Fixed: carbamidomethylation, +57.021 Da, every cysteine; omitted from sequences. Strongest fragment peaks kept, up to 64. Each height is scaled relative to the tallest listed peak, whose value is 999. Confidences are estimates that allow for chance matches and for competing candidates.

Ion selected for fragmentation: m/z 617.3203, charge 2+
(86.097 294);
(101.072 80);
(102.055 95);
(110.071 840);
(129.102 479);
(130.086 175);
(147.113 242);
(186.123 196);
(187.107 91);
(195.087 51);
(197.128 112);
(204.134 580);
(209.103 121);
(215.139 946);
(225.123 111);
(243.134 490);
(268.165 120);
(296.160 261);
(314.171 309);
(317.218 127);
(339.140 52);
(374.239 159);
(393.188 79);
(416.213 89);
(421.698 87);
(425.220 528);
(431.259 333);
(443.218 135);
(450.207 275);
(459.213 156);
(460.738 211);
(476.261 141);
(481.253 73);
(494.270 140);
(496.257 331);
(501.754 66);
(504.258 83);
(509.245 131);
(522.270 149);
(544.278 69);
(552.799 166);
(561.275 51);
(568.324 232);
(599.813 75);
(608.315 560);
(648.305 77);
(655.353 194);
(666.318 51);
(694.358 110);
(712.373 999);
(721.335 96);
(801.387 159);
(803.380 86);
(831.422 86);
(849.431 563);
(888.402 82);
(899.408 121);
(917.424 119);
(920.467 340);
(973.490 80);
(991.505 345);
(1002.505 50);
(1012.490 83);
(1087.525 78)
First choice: ELAAHGSHGGLGK
Est. probability: 99%
Mods: none; Calculated mass: 1232.6262 Da; Residues the ladder does not order: none
Marked peaks: y(1)+ at 147.113; y(2)+ at 204.134; y(3)+ at 317.218; y(4)+ at 374.239; y(5)+ at 431.259; y(6)+ at 568.324; y(7)+ at 655.353; y(8)+ at 712.373; y(9)+ at 849.431; y(9)++ at 425.220; y(10)+ at 920.467; y(10)++ at 460.738; y(11)+ at 991.505; y(11)++ at 496.257; y(12)++ at 552.799; b(2)+ at 243.134; b(3)+ at 314.171; b(5)+ at 522.270; b(7)+ at 666.318; b(8)+ at 803.380; b(10)+ at 917.424; b(10)++ at 459.213; b(12)+ at 1087.525; y(1)-H2O+ at 129.102; y(1)-NH3+ at 130.086; y(2)-H2O+ at 186.123; y(2)-NH3+ at 187.107; y(8)-H2O+ at 694.358; y(9)-H2O+ at 831.422; y(9)-H2O++ at 416.213; y(11)-H2O+ at 973.490; b(2)-H2O+ at 225.123; b(3)-H2O+ at 296.160; b(5)-H2O+ at 504.258; b(6)-H2O+ at 561.275; b(7)-H2O+ at 648.305; b(8)-H2O++ at 393.188; b(9)-H2O++ at 421.698; b(10)-H2O+ at 899.408; b(10)-H2O++ at 450.207; b(11)-H2O+ at 1012.490; a(1)+ at 102.055; a(2)+ at 215.139; a(5)+ at 494.270; prec-H2O++ at 608.315; int. HG at 195.087; int. AH at 209.103; int. GSHG at 339.140; immonium L/I at 86.097; immonium H at 110.071

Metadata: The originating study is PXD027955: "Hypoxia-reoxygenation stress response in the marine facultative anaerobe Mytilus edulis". The material is from Mytilus edulis. The sample: material: digestive gland mitochondria; extract: phosphoprotein enrichment; treatment: normoxic control. The proteins had been digested by trypsin. Instrument for these spectra: Q Exactive.